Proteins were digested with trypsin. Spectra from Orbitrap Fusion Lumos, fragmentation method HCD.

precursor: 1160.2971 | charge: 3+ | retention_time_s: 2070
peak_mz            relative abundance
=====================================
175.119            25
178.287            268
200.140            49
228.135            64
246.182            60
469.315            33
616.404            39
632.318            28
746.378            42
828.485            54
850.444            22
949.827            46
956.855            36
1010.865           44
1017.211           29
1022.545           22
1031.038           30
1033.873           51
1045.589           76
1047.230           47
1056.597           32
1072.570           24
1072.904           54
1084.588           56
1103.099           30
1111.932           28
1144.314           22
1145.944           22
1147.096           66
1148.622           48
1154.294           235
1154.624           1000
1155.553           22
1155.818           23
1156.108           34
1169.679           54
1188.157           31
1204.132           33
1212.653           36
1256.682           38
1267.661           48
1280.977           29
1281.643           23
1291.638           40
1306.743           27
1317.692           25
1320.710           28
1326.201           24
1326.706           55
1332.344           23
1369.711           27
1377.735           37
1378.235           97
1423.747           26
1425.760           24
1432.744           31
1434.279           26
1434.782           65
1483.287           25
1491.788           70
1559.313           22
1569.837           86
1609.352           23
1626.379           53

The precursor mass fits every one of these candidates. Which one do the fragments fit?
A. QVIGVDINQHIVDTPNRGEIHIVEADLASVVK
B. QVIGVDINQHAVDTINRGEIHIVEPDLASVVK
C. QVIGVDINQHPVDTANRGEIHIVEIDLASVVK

B, sequence QVIGVDINQHAVDTINRGEIHIVEPDLASVVK. Matched b and y fragment ions: 11 for A, 18 for B and 12 for C.

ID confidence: secure
Explained peaks:
246.182	y2
616.404	y6
828.485	y8
1056.597	y10
1169.679	y11
1306.743	y12
1045.589	y19++
1103.099	y20++
1188.157	y22++
1256.682	y23++
1320.710	y24++
1377.735	y25++
1434.279	y26++
1491.788	y27++
1569.837	y29++
1626.379	y30++
1084.588	y30+++
228.135	b2
1326.201	b24++
1425.760	y26-NH3++
1483.287	y27-NH3++
850.444	b16-H2O++
1147.096	b21-NH3++
1317.692	b24-NH3++
1559.313	b29-NH3++
200.140	a2
1154.294	precursor-H2O+++
1154.624	precursor-NH3+++
1326.706	b24++ isotope
1378.235	y25++ isotope
1434.782	y26++ isotope